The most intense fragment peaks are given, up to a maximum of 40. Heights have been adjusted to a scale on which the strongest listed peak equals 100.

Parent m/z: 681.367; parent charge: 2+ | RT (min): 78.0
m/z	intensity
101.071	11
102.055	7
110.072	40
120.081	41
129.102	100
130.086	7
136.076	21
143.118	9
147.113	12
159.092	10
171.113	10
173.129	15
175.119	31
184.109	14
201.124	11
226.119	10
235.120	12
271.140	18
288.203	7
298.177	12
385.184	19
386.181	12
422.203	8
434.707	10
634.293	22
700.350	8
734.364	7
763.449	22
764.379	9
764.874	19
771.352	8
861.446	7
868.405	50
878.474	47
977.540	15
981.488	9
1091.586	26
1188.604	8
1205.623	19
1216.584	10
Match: [Carbamidomethyl]-VNNVDFTNIIR
ID confidence: 0.85
Alternatives: something else, 0.15
Mods: carbamidomethylation on the N-terminus
Chemical formula: C59H96N18O19
Calculated monoisotopic mass: 1360.7099 Da
Intensity explained: 49%
Cleavages seen: 7 of 10
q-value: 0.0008
Protein: Tight junction protein 1 (TJP1, Q07157)
Protein positions: 470-480
Precursor neutral mass: 1360.719 Da
Residues whose order the peaks leave open: F6-I9
Assigned peaks: 120.081 Imm-F, 129.102 a1, 175.119 y1, 271.140 b2, 288.203 y2, 385.184 b3, 763.449 y6, 861.446 y7-NH3, 878.474 y7, 977.540 y8, 1091.586 y9, 1188.604 y10-NH3, 1205.623 y10

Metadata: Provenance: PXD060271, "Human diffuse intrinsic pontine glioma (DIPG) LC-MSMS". The sample was prepared from Homo sapiens. Enzymatic digestion was performed using trypsin. Fragmentation was carried out by HCD, with Q Exactive HF as the instrument.